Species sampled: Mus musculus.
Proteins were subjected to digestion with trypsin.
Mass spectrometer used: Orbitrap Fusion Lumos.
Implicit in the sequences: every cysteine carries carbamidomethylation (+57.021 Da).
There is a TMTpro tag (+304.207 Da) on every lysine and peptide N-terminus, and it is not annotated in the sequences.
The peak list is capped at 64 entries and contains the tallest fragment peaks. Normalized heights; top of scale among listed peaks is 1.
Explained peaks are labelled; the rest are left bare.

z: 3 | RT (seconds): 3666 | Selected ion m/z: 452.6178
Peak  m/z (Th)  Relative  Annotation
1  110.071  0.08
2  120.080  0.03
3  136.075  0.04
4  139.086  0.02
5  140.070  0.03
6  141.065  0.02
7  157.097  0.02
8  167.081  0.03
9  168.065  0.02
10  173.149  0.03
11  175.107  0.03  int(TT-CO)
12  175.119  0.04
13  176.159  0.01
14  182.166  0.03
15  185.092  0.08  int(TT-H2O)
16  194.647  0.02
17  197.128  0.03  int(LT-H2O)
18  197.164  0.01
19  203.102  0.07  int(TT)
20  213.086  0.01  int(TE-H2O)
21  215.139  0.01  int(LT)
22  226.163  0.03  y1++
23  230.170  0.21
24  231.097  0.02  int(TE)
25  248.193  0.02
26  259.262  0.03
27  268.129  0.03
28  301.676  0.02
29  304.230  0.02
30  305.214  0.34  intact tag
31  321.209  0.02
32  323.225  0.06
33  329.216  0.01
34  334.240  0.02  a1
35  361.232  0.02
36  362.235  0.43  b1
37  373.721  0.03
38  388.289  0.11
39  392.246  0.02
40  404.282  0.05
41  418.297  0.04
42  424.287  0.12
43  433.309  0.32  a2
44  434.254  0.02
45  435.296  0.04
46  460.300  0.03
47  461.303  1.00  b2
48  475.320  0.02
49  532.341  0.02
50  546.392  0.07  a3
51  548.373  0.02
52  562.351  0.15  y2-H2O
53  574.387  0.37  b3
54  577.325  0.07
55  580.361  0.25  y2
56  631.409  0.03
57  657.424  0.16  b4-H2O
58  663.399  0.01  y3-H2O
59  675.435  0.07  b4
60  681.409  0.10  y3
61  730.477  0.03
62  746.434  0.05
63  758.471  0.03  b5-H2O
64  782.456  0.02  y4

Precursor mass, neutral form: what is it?
1354.832 Da, the result of (m/z minus 1.00728) times 3.

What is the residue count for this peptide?
7 residues long.

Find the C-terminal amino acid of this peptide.
That is lysine (K).

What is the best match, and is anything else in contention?
GVLTTEK
Match confidence: 99%
Could also be: none found

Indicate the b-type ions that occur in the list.
b1, b2, b3 and b4.

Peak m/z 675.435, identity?
Ion b4 is the peak at m/z 675.435: the first 4 residues (GVLT), charge 1+.

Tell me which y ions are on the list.
y1, y2, y3 and y4.

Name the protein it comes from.
Golgi phosphoprotein 3 (Golph3, Q9CRA5), residues 185 to 191.